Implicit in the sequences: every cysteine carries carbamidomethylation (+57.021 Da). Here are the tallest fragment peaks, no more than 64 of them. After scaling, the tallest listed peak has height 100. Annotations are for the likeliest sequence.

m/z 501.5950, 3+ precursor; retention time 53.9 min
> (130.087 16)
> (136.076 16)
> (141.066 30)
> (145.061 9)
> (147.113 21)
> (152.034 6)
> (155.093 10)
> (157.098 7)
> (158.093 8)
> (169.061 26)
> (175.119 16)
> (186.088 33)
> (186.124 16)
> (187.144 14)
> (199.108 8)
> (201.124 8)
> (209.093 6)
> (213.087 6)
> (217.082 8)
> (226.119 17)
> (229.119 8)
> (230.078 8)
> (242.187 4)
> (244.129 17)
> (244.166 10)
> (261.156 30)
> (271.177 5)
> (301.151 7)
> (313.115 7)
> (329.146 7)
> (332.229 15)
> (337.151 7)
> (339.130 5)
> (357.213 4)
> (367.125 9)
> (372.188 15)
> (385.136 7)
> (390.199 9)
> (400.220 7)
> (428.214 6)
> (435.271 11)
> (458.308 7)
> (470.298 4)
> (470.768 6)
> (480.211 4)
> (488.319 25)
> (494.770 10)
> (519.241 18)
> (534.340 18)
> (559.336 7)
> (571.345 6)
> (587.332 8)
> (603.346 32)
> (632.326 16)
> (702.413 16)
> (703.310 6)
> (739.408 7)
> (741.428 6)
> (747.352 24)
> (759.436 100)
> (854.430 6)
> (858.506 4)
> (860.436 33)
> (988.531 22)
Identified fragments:
* 186.088 = b2
* 860.436 = y7
* 261.156 = y2
* 169.061 = b2-NH3
* 747.352 = y6
* 988.531 = y8
* 147.113 = y1
* 519.241 = y4
* 244.129 = y2-NH3
* 632.326 = y5
* 130.087 = y1-NH3
* 372.188 = y3-H2O
* 494.770 = y8²⁺
* 390.199 = y3
* 158.093 = a2
* 385.136 = b4-NH3
* 854.430 = b8-NH3
* 470.298 = internal IKLD
* 357.213 = internal KLD
Likeliest peptide: ANDTIKLDLEENK
Assignment confidence: 99%
Formula: C63H107N17O25 | Precursor error: +0.5 ppm | Share of listed intensity explained: 37% | Neutral mass: 1501.763 Da

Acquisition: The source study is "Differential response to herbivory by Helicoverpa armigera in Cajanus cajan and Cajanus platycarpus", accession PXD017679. The biological material was derived from Cajanus cajan. Conditions of this sample: material: leaf. The protease used was trypsin. The spectra were recorded on Q Exactive HF.